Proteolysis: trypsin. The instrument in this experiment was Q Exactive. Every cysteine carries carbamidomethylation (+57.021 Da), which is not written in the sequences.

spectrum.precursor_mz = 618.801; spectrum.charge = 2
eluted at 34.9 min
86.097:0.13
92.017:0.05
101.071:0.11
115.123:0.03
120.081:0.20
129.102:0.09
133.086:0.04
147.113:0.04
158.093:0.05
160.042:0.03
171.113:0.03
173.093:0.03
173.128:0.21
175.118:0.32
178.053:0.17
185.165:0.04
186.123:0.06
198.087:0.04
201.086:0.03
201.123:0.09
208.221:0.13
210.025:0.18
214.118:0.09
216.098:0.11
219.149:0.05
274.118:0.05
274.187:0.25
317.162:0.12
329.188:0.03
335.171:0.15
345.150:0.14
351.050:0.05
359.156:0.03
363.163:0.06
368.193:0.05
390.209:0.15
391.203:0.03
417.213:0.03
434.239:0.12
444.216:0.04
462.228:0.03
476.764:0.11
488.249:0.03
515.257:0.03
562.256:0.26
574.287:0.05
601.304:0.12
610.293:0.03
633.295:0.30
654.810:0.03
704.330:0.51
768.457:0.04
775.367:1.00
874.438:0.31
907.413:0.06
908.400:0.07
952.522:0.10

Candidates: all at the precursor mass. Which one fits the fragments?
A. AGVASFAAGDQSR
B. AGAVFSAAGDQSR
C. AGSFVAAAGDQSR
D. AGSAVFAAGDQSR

Option C. Tally of matched b and y ions: 5 for A, 5 for B, 10 for C and 6 for D.

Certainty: 99%
Assigned peaks: a2 (101.07) | imm F (120.08) | y1-NH3 (158.09) | VA internal (171.11) | y1 (175.12) | b3-H2O (198.09) | AAA internal (214.12) | b3 (216.10) | a4 (335.17) | b4-H2O (345.15) | b4 (363.16) | y3 (390.21) | a5 (434.24) | b5-H2O (444.22) | b5 (462.23) | b6-H2O (515.26) | y5 (562.26) | p-NH3 2+ (610.29) | y6 (633.30) | y7 (704.33) | y8 (775.37) | y9 (874.44)